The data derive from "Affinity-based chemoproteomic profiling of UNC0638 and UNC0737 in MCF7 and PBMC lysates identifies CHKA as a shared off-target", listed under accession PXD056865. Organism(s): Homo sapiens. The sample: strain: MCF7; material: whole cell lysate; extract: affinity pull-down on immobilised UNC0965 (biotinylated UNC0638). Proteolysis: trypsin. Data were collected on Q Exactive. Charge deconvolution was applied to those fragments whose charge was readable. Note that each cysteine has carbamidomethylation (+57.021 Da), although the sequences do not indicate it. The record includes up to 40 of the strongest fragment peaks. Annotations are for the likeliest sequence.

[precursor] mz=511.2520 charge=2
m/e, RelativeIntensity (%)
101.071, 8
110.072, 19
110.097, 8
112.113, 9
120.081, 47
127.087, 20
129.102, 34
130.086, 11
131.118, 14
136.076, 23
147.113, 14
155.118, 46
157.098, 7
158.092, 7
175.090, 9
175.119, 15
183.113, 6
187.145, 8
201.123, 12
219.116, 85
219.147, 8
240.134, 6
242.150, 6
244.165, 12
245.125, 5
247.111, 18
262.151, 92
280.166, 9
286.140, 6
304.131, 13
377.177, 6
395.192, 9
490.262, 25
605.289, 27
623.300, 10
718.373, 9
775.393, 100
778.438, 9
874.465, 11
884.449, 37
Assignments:
ion	m/z
int VG-CO	129.102
int VG	157.098
y1-NH3	158.092
y1	175.119
b2-CH4SO	183.113
a2	219.116
b3-CH4SO	240.134
y2-NH3	245.125
b2	247.111
y2	262.151
int GLD	286.140
b3	304.131
y3	377.177
y4	490.262
y5	605.289
y6	718.373
y7	775.393
y8	874.465
Matches:
1. M[Oxidation]VGLDIDSR - 99%
PTMs: oxidation on M1
Elemental formula: C41H72N12O16S
Matched intensity: 57%
Protein match: 7SK snRNA methylphosphate capping enzyme (MEPCE, Q7L2J0)
Residues: 470-478
Protein's organism: Homo sapiens
Stretches of unproven order: none